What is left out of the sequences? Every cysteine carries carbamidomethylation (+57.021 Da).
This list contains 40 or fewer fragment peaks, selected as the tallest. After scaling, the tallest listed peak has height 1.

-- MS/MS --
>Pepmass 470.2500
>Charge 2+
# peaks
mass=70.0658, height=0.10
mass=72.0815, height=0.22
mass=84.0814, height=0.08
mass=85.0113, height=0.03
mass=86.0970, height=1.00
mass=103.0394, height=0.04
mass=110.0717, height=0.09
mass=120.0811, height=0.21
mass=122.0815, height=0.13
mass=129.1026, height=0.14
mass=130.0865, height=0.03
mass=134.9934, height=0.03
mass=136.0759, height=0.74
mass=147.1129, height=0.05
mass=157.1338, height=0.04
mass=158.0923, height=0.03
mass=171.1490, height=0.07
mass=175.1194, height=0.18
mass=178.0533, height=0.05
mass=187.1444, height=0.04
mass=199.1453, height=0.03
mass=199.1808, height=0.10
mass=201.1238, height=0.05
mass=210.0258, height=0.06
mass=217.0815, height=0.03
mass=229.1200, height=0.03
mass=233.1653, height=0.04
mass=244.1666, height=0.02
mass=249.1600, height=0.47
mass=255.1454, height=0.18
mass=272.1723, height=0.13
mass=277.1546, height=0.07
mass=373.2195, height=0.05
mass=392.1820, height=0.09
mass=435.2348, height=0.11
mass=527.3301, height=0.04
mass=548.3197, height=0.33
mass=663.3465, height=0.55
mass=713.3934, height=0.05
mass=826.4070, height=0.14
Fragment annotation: {"immonium L/I": 86.0970, "immonium Y": 136.0759, "y5+": 663.3465, "a2+": 249.1600, "y4+": 548.3197, "y1+": 175.1194, "y2-NH3+": 255.1454, "y6+": 826.4070, "y2+": 272.1723, "y3+": 435.2348, "immonium P": 70.0658, "b3+": 392.1820, "b2+": 277.1546, "internal DL-CO": 201.1238, "y1-NH3+": 158.0923, "internal DL": 229.1200}
ID: LYDLYPR
ID confidence: 95%
Lower-ranked matches: LYDIYPR, probability 5%
I/L variants: identical fragment masses.
Formula: C45H66N10O12
Theoretical neutral mass: 938.4862 Da
Precursor mass error: -0.8 ppm
Intensity explained: 72%
Bond coverage: 6 of 6
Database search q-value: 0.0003
Measured neutral mass: 938.485 Da

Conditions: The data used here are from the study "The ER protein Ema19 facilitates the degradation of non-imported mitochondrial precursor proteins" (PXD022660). Species listed for the study: Chlamydomonas reinhardtii and Saccharomyces cerevisiae. The study asks how the ER membrane protein Ema19 affects the fate of mitochondrial precursor proteins that fail to be imported in yeast. Sample conditions: material: cell lysate; medium: full medium with 2% glucose; extract: GFP-Trap co-immunoprecipitation, on-bead tryptic digest. Enzyme used for proteolysis: trypsin. Run on Q Exactive HF. Note that fragments of known charge are reported as if singly charged.